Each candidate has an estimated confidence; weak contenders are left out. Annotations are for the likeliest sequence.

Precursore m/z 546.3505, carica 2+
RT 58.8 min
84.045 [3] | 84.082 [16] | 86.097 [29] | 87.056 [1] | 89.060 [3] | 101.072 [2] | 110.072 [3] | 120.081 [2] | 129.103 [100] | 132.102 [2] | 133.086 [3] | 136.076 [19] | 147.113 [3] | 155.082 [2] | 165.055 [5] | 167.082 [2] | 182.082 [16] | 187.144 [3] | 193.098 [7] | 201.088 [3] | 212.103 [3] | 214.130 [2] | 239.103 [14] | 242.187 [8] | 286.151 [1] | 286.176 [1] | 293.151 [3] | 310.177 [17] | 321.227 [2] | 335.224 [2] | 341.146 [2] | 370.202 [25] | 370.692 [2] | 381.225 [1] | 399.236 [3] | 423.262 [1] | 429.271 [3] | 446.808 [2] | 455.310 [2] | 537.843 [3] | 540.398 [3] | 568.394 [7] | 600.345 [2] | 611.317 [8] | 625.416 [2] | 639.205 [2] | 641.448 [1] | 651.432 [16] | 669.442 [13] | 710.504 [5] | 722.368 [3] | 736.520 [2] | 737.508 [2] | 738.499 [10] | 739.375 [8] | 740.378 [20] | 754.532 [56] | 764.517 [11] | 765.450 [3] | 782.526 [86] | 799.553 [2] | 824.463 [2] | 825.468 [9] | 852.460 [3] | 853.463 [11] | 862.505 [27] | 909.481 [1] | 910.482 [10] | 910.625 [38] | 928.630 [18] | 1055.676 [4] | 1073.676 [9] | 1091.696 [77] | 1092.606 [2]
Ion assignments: 782.526 b7, 1091.696 prec, 754.532 a7, 910.625 b8, 86.097 imm L/I, 136.076 imm Y, 310.177 y2, 651.432 b6-H2O, 84.082 imm K-NH3, 182.082 y1, 669.442 b6, 764.517 b7-H2O, 568.394 b5, 537.843 prec-NH3++, 293.151 y2-NH3, 540.398 a5, 446.808 b8-H2O++, 455.310 b4, 335.224 b6++, 641.448 a6, 423.262 y3
Candidates, best first: {"KRGILTLKY": "99%"}
Formula: C51H90N14O12
Theoretical neutral mass: 1090.6863 Da
Precursor error: +0.2 ppm
Backbone bonds with an ion: 5 of 8
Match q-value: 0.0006
Residues the ladder does not order: K1-I4
Likely also present: ERIPDQLGY, charge 2, m/z 545.78; its peaks: 239.103 y2, 286.151 b2, 399.236 b3, 611.317 b5, 739.375 b6, 852.460 b7, 909.481 b8

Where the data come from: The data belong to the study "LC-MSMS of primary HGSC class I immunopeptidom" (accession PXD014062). The sample was taken from Homo sapiens. Experimental condition: material: ovarian tumor tissue; clinical group: high-grade serous ovarian carcinoma; extract: MHC class I immunoprecipitated peptides (W6/32). No protease digestion was performed before the peptides were measured. Measurements were performed with Q Exactive HF as the instrument.